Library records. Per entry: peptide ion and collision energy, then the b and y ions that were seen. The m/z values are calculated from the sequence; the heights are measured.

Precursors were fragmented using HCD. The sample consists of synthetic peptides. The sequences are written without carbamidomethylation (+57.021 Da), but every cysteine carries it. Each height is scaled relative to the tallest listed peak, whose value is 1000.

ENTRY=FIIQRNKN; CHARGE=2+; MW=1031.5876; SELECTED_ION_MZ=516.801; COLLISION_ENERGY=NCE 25
133.061,130 "y1"
261.160,570 "b2"
330.183,30 "y5++"
374.244,60 "b3"
375.199,30 "y3"
386.727,570 "b6++"
443.267,230 "y7++"
450.774,270 "b7++"
502.302,30 "b4"
531.300,110 "y4"
658.404,50 "b5"
659.358,390 "y5"
772.446,1000 "b6"
885.526,50 "y7"
900.541,100 "b7"

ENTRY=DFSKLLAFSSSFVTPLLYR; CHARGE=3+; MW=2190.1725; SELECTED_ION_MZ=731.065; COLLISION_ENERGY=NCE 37
175.119,930 "y1"
263.103,340 "b2"
331.205,160 "y5++"
338.182,130 "y2"
451.266,170 "y3"
564.350,160 "y4"
591.314,100 "b5"
661.403,1000 "y5"
704.398,200 "b6"
762.451,650 "y6"
775.435,430 "b7"
861.519,570 "y7"
922.503,170 "b8"
1008.588,210 "y8"
1095.620,100 "y9"
1182.652,100 "y10"
1183.599,80 "b11"

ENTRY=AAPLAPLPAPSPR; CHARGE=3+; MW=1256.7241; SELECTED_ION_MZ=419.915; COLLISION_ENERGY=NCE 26
143.081,120 "b2"
175.119,110 "y1"
228.632,30 "y4++"
240.134,50 "b3"
272.172,20 "y2"
312.677,560 "y6++"
353.218,100 "b4"
359.204,40 "y3"
424.255,290 "b5"
453.264,30 "y9++"
456.257,1000 "y4"
521.308,90 "b6"
527.294,260 "y5"
558.332,30 "y11++"
624.346,720 "y6"
634.392,70 "b7"
737.430,20 "y7"
834.483,200 "y8"
905.520,50 "y9"

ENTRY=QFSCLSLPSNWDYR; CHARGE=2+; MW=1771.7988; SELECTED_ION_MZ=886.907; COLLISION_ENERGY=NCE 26
175.119,20 "y1"
276.134,80 "b2"
338.182,120 "y2"
363.166,60 "b3"
453.209,40 "y3"
523.197,20 "b4"
636.281,40 "b5"
639.289,30 "y4"
723.313,30 "b6"
753.331,20 "y5"
836.397,40 "b7"
840.363,40 "y6"
937.416,1000 "y7"
1050.500,150 "y8"
1137.532,290 "y9"
1250.616,80 "y10"
1410.647,40 "y11"
1497.679,80 "y12"

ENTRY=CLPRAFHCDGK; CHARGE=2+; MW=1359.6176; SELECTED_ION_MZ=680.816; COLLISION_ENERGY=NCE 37
147.113,1000 "y1"
204.134,660 "y2"
274.122,210 "b2"
319.161,570 "y3"
441.724,430 "b7++"
479.192,680 "y4"
544.259,270 "y9++"
579.253,400 "b9++"
745.381,800 "b6"
882.440,780 "b7"
1087.510,740 "y9"
1157.498,320 "b9"

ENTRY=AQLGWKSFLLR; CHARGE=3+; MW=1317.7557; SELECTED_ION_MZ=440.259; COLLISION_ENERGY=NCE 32
175.119,170 "y1"
200.103,430 "b2"
288.203,110 "y2"
313.187,20 "b3"
382.245,170 "y6++"
401.287,170 "y3"
475.285,90 "y7++"
503.795,300 "y8++"
548.355,240 "y4"
560.337,340 "y9++"
624.367,10 "y10++"
635.388,1000 "y5"
763.482,430 "y6"
949.562,40 "y7"
1006.583,70 "y8"

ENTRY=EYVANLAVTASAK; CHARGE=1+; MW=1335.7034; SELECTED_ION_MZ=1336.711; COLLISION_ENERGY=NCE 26
376.219,90 "y4"
463.219,80 "b4"
477.267,1000 "y5"
576.335,690 "y6"
577.262,80 "b5"
647.372,610 "y7"
690.346,510 "b6"
760.456,190 "y8"
761.383,620 "b7"
860.451,470 "b8"
874.499,340 "y9"
945.536,350 "y10"
961.499,380 "b9"
1032.536,240 "b10"
1044.605,120 "y11"
1119.568,230 "b11"
1190.605,90 "b12"
1207.668,130 "y12"

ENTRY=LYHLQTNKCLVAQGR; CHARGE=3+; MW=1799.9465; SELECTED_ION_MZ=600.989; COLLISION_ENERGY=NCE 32
175.119,180 "y1"
232.140,60 "y2"
360.199,220 "y3"
414.214,680 "b3"
431.236,900 "y4"
527.298,60 "b4"
530.305,1000 "y5"
579.790,160 "b9++"
636.332,140 "b10++"
637.835,200 "y11++"
643.389,740 "y6"
655.356,80 "b5"
685.866,80 "b11++"
694.377,600 "y12++"
762.907,620 "y13++"
803.419,720 "y7"
844.438,60 "y14++"
931.514,80 "y8"
998.542,60 "b8"
1146.605,80 "y10"

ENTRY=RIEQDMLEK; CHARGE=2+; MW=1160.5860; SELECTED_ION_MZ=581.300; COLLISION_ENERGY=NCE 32
147.113,519 "y1"
276.155,370 "y2"
321.664,37 "b5++"
387.184,37 "b6++"
389.239,111 "y3"
399.235,74 "b3"
520.280,222 "y4"
527.294,37 "b4"
642.321,1000 "b5"
773.361,778 "b6"
886.445,741 "b7"
1015.488,704 "b8"

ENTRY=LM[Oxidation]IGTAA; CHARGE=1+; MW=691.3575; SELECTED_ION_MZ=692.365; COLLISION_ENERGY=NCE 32
161.092,40 "y2"
261.127,1000 "b2"
262.140,50 "y3"
319.161,30 "y4"
374.211,130 "b3"
431.232,90 "b4"
432.245,150 "y5"
532.280,40 "b5"
579.281,10 "y6"
603.317,40 "b6"

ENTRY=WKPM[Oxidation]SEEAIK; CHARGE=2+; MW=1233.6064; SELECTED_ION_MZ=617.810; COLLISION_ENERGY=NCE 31
147.113,70 "y1"
260.197,20 "y2"
315.182,170 "b2"
331.234,20 "y3"
460.277,30 "y4"
460.723,340 "y8++"
524.771,120 "y9++"
676.351,60 "y6"
775.344,10 "b6"
823.387,30 "y7"
920.439,1000 "y8"
975.424,30 "b8"
1048.534,10 "y9"
1088.508,20 "b9"

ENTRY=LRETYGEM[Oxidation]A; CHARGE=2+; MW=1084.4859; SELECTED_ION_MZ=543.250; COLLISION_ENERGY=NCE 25
237.090,450 "y2"
270.192,60 "b2"
366.133,30 "y3"
399.235,30 "b3"
423.154,100 "y4"
425.209,150 "b7++"
498.726,570 "b8++"
500.283,130 "b4"
586.218,70 "y5"
663.346,420 "b5"
720.367,190 "b6"
816.308,20 "y7"
849.410,1000 "b7"
972.409,20 "y8"
996.445,70 "b8"